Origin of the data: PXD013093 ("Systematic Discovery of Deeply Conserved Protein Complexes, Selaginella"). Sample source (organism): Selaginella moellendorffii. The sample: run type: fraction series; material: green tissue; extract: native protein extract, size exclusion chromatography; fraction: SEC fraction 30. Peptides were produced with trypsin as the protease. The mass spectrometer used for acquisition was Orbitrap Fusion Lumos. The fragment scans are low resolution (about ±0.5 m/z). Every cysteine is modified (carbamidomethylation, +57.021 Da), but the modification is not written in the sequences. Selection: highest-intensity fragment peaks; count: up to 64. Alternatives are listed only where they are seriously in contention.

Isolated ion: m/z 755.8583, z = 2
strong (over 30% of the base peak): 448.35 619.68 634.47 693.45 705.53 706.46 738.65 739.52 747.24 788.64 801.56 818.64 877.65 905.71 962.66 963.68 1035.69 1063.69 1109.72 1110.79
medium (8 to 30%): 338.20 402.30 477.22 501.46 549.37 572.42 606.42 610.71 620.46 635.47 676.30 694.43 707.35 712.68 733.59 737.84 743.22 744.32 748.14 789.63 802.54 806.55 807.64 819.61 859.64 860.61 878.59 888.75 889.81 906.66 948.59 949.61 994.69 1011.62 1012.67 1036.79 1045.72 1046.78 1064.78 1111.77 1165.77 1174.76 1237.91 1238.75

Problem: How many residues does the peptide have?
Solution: 13 residues.

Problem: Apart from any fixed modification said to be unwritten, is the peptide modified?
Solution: Modifications to report: none.

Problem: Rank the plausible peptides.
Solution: SWQFGSIAWTDGR
Assignment confidence: 0.99

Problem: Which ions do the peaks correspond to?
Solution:
  448.35 y4
  634.47 y5
  705.53 y6
  818.64 y7
  905.71 y8
  962.66 y9
  1109.72 y10
  1237.91 y11
  619.68 y11^2+
  712.68 y12^2+
  402.30 b3
  549.37 b4
  606.42 b5
  693.45 b6
  806.55 b7
  877.65 b8
  1063.69 b9
  859.64 b8-18
  860.61 b8-17
  1045.72 b9-18
  747.24 p-18^2+
  635.47 y5 isotope
  694.43 b6 isotope
  706.46 y6 isotope
  807.64 b7 isotope
  819.61 y7 isotope
  878.59 b8 isotope
  906.66 y8 isotope
  963.68 y9 isotope
  1064.78 b9 isotope
  1238.75 y11 isotope

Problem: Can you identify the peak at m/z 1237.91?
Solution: You are looking at y11 at m/z 1237.91, which corresponds to the last 11 residues (QFGSIAWTDGR), charge 1+.